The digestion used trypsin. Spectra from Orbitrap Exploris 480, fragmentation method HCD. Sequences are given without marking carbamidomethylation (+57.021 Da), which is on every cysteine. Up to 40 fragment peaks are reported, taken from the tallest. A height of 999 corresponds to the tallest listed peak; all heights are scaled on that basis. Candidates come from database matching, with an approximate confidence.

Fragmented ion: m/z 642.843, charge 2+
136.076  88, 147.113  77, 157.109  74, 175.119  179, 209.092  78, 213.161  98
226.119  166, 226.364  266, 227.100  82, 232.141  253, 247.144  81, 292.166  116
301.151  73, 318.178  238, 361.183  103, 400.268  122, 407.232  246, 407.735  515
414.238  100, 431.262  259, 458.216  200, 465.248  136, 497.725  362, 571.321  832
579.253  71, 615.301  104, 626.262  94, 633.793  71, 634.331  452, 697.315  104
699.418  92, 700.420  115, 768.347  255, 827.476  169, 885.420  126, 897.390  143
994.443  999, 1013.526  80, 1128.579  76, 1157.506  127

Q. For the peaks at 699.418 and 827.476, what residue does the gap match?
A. They sit 128.058 apart, and that matches glutamine (Q) (residue mass 128.059).

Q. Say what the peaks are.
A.
y1 +R: 175.119
y3 +KP: 400.268
y6 +GLE: 699.418
y7 +Q: 827.476
y7^2: 414.238
y9 +WD: 1128.579
b3 +RWD: 458.216
b7: 885.420
b8 +K: 1013.526
y1-H2O: 157.109
b5-NH3: 626.262
prec-NH3^2: 634.331

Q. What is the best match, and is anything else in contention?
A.
1. RWDQGLEKPR, 0.99

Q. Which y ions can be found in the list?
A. y1, y3, y6, y7 and y9.

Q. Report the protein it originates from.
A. Protein flightless-1 homolog (FLII, Q13045), residues 475 to 484.